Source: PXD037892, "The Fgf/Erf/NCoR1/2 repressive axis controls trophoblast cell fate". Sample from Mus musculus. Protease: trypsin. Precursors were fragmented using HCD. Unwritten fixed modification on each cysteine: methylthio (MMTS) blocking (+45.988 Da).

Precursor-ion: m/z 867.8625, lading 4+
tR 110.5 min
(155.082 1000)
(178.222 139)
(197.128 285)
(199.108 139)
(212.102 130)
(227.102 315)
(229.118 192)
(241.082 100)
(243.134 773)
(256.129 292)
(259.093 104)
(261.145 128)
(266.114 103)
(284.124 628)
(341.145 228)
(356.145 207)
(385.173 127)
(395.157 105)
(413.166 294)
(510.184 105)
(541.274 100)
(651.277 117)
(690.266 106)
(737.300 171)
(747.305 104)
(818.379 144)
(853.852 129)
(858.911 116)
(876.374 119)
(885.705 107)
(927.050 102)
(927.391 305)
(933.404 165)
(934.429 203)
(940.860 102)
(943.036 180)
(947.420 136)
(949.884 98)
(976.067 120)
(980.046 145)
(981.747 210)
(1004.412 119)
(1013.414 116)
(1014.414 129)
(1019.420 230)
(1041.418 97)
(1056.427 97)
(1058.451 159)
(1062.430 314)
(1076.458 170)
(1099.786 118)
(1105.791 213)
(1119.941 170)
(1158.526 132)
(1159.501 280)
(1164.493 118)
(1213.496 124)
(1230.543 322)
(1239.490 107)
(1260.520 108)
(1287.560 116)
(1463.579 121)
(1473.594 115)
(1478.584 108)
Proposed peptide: GPEENYSRPEAPNEFYDGDHDN[+0.9840]DKESDVEI
Assignment confidence: fairly high, 85%
Also possible: none close
Calculated monoisotopic mass: 3467.4186 Da | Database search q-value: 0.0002 | Protein: Histone deacetylase 3 (Hdac3, O88895) | Residues: 399-428 | Neutral mass: 3467.421 Da | Stretches of unproven order: G1-P2, N5-Y6, S7-R8, P9-E10, P12-N13, F15-D17, G18-D19, D21-N22, D23-V28, E29-I30
Annotation:
155.082,b2+
243.134,y2-H2O+
284.124,b3+
1230.543,b11+
227.102,int. PE
1062.430,y27+++
927.391,y24+++ isotope
413.166,b4+
256.129,a3+
1159.501,b10+
1019.420,y26+++
341.145,int. PNE
356.145,int. PEE
934.429,y8+
229.118,int. VE
737.300,y13++
1119.941,y19++
933.404,b8+
199.108,int. PE-CO
212.102,int. PN
1014.414,y17++
261.145,y2+
385.173,a4+
1213.496,b11-NH3+
1164.493,y10+
651.277,y11++
1013.414,b9-NH3+
1473.594,y13+
690.266,b6+
395.157,b4-H2O+
510.184,b5-NH3+
259.093,int. EE
266.114,b3-H2O+
927.050,y24+++
940.860,y16-H2O++
241.082,int. EE-H2O
949.884,y16++